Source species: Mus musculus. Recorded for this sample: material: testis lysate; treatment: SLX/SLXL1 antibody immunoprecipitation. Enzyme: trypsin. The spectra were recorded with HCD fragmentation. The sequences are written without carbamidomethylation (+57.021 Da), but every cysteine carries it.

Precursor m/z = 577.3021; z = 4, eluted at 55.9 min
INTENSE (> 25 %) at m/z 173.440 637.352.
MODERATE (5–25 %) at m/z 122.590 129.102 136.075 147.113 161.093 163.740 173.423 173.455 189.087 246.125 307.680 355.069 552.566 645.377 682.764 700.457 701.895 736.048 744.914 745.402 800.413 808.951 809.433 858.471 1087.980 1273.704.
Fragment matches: [(147.113, "y1 +K"), (1273.704, "y11"), (637.352, "y11^2+"), (744.914, "y13^2+ +SK"), (808.951, "y14^2+ +Q"), (858.471, "y15^2+ +V"), (189.087, "b2 +TS"), (129.102, "y1-H2O"), (800.413, "y14-NH3^2+"), (161.093, "a2"), (136.075, "imm(Y)")]
Sequence: TSECIVQSKPVERPSVQYAK - very likely, 90%
Modifications: only the fixed ones | Formula: C99H164N28O33S | Theoretical neutral mass: 2305.1736 Da | Cleavages seen: 6 of 19 | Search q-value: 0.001 | Protein match: Protein phosphatase Slingshot homolog 2 (Ssh2, Q5SW75) | Position in protein: 1329-1348 | Species: Mus musculus | Precursor neutral mass: 2305.179 Da